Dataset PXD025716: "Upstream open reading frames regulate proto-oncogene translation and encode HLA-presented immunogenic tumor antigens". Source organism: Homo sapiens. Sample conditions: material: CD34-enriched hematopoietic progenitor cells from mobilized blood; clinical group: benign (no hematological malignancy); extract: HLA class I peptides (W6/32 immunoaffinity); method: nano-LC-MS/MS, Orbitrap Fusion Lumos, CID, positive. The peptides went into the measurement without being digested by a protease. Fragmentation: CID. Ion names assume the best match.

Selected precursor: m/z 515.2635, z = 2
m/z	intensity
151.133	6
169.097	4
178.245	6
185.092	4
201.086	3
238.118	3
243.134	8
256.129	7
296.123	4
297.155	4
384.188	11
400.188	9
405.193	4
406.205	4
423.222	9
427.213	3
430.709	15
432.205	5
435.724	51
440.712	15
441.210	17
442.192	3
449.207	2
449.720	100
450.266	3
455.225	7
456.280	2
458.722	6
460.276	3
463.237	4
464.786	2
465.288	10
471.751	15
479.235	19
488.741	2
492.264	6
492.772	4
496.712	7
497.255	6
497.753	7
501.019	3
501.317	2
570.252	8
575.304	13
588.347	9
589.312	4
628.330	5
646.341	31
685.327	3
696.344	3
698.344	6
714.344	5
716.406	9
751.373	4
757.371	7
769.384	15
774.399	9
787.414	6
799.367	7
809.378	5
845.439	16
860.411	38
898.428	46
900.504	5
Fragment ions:
460.276: y4
575.304: y5
646.341: y6
774.399: y7
845.439: y8
423.222: y8 2+
471.751: y9 2+
185.092: b2
256.129: b3
384.188: b4
455.225: b5
570.252: b6
698.344: b7
769.384: b8
898.428: b9
449.720: b9 2+
243.134: y2-H2O
628.330: y6-H2O
757.371: y7-NH3
463.237: y9-NH3 2+
238.118: b3-H2O
751.373: b8-H2O
440.712: b9-H2O 2+
169.097: int. PA
201.086: int. AE
297.155: int. PAQ
441.210: b9-H2O 2+ iso1
Candidate sequences:
1. SPAQADKAEL: secure
Mods: none | Mass error: -1.4 ppm | Intensity explained: 56% | Cleavages seen: 9 of 9 | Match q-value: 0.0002 | Precursor neutral mass: 1028.512 Da | Order not fixed by the main ion series: none